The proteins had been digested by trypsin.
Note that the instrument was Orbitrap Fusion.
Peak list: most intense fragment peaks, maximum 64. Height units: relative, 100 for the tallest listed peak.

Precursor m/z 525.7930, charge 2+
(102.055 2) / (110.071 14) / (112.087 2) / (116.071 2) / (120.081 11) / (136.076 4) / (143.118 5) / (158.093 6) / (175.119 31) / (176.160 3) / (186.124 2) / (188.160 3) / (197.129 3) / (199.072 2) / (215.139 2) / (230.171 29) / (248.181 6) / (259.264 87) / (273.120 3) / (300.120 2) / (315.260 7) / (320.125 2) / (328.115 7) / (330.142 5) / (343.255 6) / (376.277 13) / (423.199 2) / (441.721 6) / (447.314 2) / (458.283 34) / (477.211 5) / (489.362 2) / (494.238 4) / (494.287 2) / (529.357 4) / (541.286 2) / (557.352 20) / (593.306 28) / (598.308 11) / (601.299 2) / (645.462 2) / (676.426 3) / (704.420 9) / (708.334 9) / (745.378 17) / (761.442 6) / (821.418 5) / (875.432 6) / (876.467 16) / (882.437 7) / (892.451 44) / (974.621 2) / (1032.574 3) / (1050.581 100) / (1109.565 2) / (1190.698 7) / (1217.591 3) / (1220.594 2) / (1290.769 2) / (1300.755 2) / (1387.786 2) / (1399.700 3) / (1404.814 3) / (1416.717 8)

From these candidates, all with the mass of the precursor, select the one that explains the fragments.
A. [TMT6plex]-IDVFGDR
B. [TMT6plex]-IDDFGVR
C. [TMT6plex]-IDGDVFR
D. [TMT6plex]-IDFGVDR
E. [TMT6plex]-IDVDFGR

A
Per candidate, the matched b and y ions number 10 for A, 6 for B, 6 for C, 7 for D and 8 for E.

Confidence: 0.99
Interpreted peaks: y1 = 175.119 | y4 = 494.238 | y5 = 593.306 | y6 = 708.334 | b1 = 343.255 | b2 = 458.283 | b3 = 557.352 | b4 = 704.420 | b5 = 761.442 | b6 = 876.467 | y1-NH3 = 158.093 | y2-NH3 = 273.120 | y3-NH3 = 330.142 | y4-NH3 = 477.211 | a1 = 315.260 | a3 = 529.357 | a4 = 676.426 | prec = 1050.581 | FGD internal = 320.125 | imm R-NH3 = 112.087 | imm F = 120.081 | tag ion = 230.171